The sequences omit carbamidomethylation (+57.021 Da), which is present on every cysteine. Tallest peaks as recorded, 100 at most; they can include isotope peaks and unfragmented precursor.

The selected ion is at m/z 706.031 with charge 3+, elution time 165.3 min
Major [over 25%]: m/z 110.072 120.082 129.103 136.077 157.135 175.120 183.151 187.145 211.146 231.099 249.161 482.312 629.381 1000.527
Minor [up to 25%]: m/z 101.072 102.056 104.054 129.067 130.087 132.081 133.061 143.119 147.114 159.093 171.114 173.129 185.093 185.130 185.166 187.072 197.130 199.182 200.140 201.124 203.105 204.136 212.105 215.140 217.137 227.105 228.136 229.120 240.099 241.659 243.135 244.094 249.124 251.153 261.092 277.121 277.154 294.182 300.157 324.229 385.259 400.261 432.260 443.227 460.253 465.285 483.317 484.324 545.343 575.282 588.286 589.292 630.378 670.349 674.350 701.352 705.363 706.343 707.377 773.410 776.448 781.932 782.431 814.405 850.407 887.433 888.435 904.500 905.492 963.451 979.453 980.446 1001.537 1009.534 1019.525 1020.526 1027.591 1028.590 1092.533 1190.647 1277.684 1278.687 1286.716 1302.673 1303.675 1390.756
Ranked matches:
1) TEMEPLLPLIENFEQQGK - secure
Mods: none | Chemical formula: C94H150N22O31S | Monoisotopic mass: 2115.0558 Da | Explained intensity: 23% | Bond coverage: 9 of 17 | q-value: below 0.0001 | Protein: CBK1 kinase activator protein MOB2 (MOB2, Q5ABC6) | Residues: 290-307 | Organism: Candida albicans
What each peak is: 120.082 F immonium | 129.103 y1-H2O | 231.099 b2 | 147.114 y1 | 979.453 y8 | 203.105 a2 | 101.072 Q immonium | 130.087 y1-NH3 | 102.056 E immonium | 589.292 y5 | 850.407 y7 | 204.136 y2 | 814.405 b7 | 104.054 M immonium | 443.227 y4-NH3 | 1302.673 y11 | 460.253 y4 | 1092.533 y9 | 1303.675 y11 13C
Likely also present: SSYLHIGELVDQFFPPIR [z=3] - 175.120 y1 | 385.259 y3 | 482.312 y4 | 629.381 y5 | 776.448 y6 | 887.433 b8

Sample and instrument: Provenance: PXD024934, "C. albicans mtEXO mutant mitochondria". The sample was obtained from Candida albicans. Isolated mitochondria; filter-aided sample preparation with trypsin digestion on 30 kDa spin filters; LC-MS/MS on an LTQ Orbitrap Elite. Sample conditions: material: isolated mitochondria; extract: FASP trypsin digest. Digestion: trypsin. Instrument: LTQ Orbitrap Elite, HCD.